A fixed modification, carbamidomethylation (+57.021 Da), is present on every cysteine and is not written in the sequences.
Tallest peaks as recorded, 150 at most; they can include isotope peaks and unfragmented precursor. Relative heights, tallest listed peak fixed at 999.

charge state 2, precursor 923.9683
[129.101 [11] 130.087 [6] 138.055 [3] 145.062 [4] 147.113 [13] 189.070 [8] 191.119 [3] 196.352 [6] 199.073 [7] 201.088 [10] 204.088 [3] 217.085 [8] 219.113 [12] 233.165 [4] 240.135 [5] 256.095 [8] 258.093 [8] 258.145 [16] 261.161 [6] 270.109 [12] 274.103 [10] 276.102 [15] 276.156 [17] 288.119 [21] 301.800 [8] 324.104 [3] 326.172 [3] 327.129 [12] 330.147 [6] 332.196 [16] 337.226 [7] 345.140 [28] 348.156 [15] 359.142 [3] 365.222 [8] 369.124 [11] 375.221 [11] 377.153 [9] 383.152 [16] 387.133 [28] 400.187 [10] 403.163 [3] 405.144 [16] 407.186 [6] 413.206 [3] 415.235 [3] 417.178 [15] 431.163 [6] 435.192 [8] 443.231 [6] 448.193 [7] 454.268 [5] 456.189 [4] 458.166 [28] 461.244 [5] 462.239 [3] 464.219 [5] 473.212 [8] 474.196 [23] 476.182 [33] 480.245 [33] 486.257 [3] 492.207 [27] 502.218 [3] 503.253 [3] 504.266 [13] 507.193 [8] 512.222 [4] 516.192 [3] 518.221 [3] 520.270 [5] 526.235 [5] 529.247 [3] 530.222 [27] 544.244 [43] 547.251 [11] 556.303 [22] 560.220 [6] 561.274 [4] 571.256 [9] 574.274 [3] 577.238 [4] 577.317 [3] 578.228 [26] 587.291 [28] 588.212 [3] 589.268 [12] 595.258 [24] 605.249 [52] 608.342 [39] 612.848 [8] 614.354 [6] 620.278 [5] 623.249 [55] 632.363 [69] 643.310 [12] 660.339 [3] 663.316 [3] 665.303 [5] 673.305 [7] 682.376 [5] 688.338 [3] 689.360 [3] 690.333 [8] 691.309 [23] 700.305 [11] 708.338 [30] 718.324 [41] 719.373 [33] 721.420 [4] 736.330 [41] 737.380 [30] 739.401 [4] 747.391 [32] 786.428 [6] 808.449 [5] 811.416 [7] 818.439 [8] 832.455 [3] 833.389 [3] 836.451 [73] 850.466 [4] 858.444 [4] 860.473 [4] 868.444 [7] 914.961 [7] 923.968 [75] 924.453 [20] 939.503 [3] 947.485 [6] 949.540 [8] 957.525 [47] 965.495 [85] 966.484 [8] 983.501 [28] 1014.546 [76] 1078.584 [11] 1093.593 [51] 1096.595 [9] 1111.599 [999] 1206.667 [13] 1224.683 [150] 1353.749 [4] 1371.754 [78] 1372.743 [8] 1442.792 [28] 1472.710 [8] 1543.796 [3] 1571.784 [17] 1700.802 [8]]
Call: MGSEAFLPGPIDKEVEK
Match confidence: near certain, 99%
Mods: none
Elemental formula: C82H131N19O27S
Explained intensity: 71%
Bonds covered: 16 of 16
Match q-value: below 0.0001
Taxon: Sordaria macrospora
Order not shown by the fragments: none
Fragment assignments: 129.101 y1-18 | 130.087 y1-17 | 145.062 int GS | 147.113 y1 | 189.070 b2 | 191.119 int AF-28 | 201.088 int EA | 219.113 int AF | 233.165 int FL-28 | 256.095 int GSE-18 | 258.093 b3-18 | 258.145 y2-18 | 261.161 int FL | 270.109 int SEA-18 | 274.103 int GSE | 276.102 b3 | 276.156 y2 | 288.119 int SEA | 326.172 int PID | 330.147 int EAF-18 | 332.196 int AFL | 345.140 int GSEA | 348.156 int EAF | 375.221 y3 | 387.133 b4-18 | 405.144 b4 | 415.235 int FLPG | 454.268 int PIDK | 458.166 b5-18 | 476.182 b5 | 480.245 int PGPID | 486.257 y4-18 | 504.266 y4 | 556.303 y10(2+) | 595.258 a6 | 608.342 int PGPIDK | 612.848 y11(2+) | 614.354 y5-18 | 623.249 b6 | 632.363 y5 | 682.376 int PIDKEV | 708.338 a7 | 718.324 b7-18 | 736.330 b7 | 747.391 y6 | 833.389 b8 | 858.444 y16(2+) | 860.473 y7 | 914.961 p-18(2+) | 923.968 p(2+) | 957.525 y8 | 1014.546 y9 | 1093.593 y10-18 | 1111.599 y10 | 1206.667 y11-18 | 1224.683 y11 | 1353.749 y12-18 | 1371.754 y12 | 1442.792 y13 | 1472.710 b14 | 1571.784 b15

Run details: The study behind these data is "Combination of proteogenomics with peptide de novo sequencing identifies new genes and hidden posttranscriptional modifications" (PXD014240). The sample was obtained from Sordaria macrospora. Experimental condition: strain: R19027 (wild type); genotype: wild type; genome: PRJNA391581; material: mycelium; time: 7 days; medium: BMM liquid medium; method: trypsin digestion, pH 8. The proteins were cleaved with trypsin.